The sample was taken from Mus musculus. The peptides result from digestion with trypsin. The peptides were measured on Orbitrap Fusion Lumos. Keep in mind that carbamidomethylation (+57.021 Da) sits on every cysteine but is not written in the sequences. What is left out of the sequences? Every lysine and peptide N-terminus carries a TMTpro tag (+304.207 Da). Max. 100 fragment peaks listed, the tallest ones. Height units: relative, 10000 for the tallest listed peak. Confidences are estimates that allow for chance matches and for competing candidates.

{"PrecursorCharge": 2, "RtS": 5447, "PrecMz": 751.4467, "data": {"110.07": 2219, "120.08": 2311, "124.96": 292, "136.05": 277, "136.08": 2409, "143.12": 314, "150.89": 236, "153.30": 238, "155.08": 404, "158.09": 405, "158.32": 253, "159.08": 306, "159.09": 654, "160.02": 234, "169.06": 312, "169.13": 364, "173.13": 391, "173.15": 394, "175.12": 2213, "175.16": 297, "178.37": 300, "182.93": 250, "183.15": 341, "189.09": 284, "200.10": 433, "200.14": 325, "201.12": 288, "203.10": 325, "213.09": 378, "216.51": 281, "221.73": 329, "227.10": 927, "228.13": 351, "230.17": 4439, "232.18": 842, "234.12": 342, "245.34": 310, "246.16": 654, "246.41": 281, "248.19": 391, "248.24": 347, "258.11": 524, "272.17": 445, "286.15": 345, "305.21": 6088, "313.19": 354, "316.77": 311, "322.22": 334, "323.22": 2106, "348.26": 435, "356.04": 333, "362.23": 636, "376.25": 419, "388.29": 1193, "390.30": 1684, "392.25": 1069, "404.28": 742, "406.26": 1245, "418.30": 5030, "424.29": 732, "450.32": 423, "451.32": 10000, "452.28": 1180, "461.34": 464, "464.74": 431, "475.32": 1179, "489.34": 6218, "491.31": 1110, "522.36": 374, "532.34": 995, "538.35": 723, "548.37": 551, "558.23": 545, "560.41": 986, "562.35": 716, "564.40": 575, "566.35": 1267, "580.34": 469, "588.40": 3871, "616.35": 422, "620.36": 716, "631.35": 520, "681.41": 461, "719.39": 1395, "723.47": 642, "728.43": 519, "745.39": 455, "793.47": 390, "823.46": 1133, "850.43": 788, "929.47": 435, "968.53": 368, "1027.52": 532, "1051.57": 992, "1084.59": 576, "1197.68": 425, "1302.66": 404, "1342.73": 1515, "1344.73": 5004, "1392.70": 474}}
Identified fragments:
* 451.32 = y1
* 566.35 = y2
* 793.47 = y4
* 1084.59 = y7
* 418.30 = b1
* 475.32 = b2
* 562.35 = b3
* 823.46 = b5
* 1051.57 = b7
* 390.30 = a1
* 120.08 = Imm-F
* 305.21 = whole tag
Putative peptide: LGSFNLDK (98%)
Molecular formula: C56[13C]14H114N12[15N]4O19
Calculated mass: 1500.8797 Da
Mass error: -0.6 ppm
Explained intensity: 31%
Cleavages seen: 7 of 7
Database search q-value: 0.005
Protein match: DNA repair protein XRCC4 (Xrcc4, Q924T3)